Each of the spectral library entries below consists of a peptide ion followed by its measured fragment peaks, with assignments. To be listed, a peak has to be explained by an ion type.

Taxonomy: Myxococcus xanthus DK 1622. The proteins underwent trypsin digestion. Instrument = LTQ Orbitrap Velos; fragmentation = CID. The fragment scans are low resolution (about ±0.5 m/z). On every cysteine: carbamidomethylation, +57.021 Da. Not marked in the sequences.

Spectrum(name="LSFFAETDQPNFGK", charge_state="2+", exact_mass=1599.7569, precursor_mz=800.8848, peaks={351.4: (78, "y3"), 465.2: (49, "y4"), 467.4: (73, "a4"), 495.4: (82, "b4"), 544.3: (54, "y5-H2O"), 548.3: (47, "b5-H2O"), 562.3: (999, "y5"), 563.4: (153, "y5 isotope"), 566.4: (82, "b5"), 672.4: (68, "y6-H2O"), 673.3: (215, "y6-NH3"), 677.5: (73, "b6-H2O"), 690.4: (276, "y6"), 695.5: (183, "b6"), 696.6: (50, "b6 isotope"), 701.0: (149, "y12^2"), 788.3: (49, "y7-NH3"), 889.4: (48, "y8-NH3"), 893.5: (58, "b8-H2O"), 894.6: (42, "b8-H2O isotope"), 906.4: (484, "y8"), 907.4: (145, "y8 isotope"), 1017.6: (57, "y9-H2O"), 1021.5: (138, "b9-H2O"), 1022.6: (111, "b9-H2O isotope"), 1035.5: (366, "y9"), 1036.5: (194, "y9 isotope"), 1039.5: (424, "b9"), 1040.5: (169, "b9 isotope"), 1088.5: (81, "y10-H2O"), 1106.6: (351, "y10"), 1107.7: (175, "y10 isotope"), 1253.7: (132, "y11"), 1254.8: (58, "y11 isotope"), 1397.6: (170, "b12"), 1398.6: (76, "b12 isotope")})
Match confidence: very high, 99%

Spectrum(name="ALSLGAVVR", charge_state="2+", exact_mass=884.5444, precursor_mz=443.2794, peaks={157.0: (97, "a2 or y1-H2O"), 175.2: (48, "y1"), 185.1: (150, "b2"), 272.4: (83, "b3"), 274.2: (73, "y2"), 367.3: (192, "b4-H2O"), 373.3: (91, "y3"), 385.4: (175, "b4"), 424.3: (40, "b5-H2O"), 434.3: (999, "p-H2O^2"), 501.4: (479, "y5"), 612.6: (38, "b7"), 614.5: (328, "y6"), 701.5: (683, "y7"), 702.5: (60, "y7 isotope"), 711.5: (46, "b8")})
Match confidence: very high, 99%

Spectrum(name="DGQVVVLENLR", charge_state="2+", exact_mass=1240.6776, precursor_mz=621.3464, peaks={283.2: (48, "b3-H2O"), 301.1: (304, "b3"), 383.3: (26, "b4-NH3"), 384.3: (33, "y3-H2O"), 400.2: (329, "b4"), 401.2: (66, "b4 isotope"), 402.4: (211, "y3"), 471.5: (85, "y8^2"), 481.3: (55, "b5-H2O"), 482.2: (149, "b5-NH3"), 483.4: (36, "b5-NH3 isotope"), 499.3: (608, "b5"), 500.3: (80, "b5 isotope"), 531.3: (616, "y4"), 532.4: (61, "y4 isotope"), 581.3: (88, "b6-NH3"), 598.4: (389, "b6"), 599.3: (96, "b6 isotope"), 644.4: (725, "y5"), 645.6: (165, "y5 isotope"), 711.4: (443, "b7"), 712.5: (109, "b7 isotope"), 743.5: (999, "y6"), 744.4: (290, "y6 isotope"), 822.4: (28, "b8-H2O"), 840.6: (159, "b8"), 841.5: (40, "b8 isotope"), 842.5: (989, "y7"), 843.5: (302, "y7 isotope"), 954.5: (69, "b9"), 1067.7: (47, "b10")})
Match confidence: very high, 99%